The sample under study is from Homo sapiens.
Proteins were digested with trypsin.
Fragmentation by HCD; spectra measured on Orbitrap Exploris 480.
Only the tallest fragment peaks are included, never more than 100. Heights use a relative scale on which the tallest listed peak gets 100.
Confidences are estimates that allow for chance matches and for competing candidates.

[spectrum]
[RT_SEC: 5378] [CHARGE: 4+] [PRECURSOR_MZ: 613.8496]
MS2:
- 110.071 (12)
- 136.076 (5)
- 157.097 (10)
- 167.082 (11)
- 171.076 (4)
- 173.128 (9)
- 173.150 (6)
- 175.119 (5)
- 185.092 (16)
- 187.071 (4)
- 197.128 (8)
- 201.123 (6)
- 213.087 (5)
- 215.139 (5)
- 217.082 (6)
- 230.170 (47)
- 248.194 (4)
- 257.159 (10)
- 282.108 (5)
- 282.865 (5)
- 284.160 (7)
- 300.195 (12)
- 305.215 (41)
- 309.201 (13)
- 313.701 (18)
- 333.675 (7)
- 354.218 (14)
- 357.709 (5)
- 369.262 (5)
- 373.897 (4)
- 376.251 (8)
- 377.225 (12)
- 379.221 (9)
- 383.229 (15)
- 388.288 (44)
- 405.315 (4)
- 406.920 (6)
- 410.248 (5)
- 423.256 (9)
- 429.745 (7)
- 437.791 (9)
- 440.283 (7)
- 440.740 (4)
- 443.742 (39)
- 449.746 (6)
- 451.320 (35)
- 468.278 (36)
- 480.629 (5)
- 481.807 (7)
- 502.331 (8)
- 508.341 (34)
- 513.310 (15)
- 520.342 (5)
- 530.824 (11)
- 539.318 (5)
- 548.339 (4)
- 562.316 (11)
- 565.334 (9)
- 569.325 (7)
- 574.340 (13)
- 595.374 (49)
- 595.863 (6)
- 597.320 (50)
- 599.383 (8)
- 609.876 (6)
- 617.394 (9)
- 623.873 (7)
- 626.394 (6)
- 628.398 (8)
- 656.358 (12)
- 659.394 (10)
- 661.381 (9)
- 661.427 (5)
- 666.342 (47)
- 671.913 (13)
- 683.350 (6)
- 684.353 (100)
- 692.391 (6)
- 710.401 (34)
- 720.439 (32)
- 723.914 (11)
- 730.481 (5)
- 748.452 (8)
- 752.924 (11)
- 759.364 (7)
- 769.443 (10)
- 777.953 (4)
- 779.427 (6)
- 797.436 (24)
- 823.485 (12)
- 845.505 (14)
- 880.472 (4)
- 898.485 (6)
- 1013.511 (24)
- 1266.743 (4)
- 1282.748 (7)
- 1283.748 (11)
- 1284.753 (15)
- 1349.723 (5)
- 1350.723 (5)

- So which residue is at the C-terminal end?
  Lysine (K).

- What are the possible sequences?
  [+304.2071]-YESLTDPSK[+304.2071]LDSGK[+304.2071]
Certainty: 0.99
Next best: none

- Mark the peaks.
  451.32 is y1, 508.34 is y2, 595.37 is y3, 710.40 is y4, 823.49 is y5, 628.40 is y6^2, 671.91 is y7^2, 720.44 is y8^2, 480.63 is y8^3, 777.95 is y9^2, 468.28 is b1, 597.32 is b2, 684.35 is b3, 797.44 is b4, 898.49 is b5, 1013.51 is b6, 692.39 is y4-H2O, 769.44 is y9-NH3^2, 666.34 is b3-H2O, 779.43 is b4-H2O, 880.47 is b5-H2O, 440.28 is a1, 569.33 is a2, 656.36 is a3, 157.10 is PS-CO internal, 167.08 is PS-H2O internal, 173.13 is SL-CO internal, 185.09 is PS internal, 197.13 is LT-H2O internal, 201.12 is SL internal, 213.09 is DP internal, 215.14 is LT internal, 217.08 is ES internal, 502.33 is SK[+304.2071]-H2O internal, 520.34 is SK[+304.2071] internal, 599.38 is PSK[+304.2071]-H2O internal, 617.39 is PSK[+304.2071] internal, 730.48 is PSK[+304.2071]L internal, 748.45 is SK[+304.2071]LD internal, 845.51 is PSK[+304.2071]LD internal, 136.08 is imm Y, 305.22 is cleaved tag

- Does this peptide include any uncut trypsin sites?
  Yes, 1; the enzyme did not cut after K9.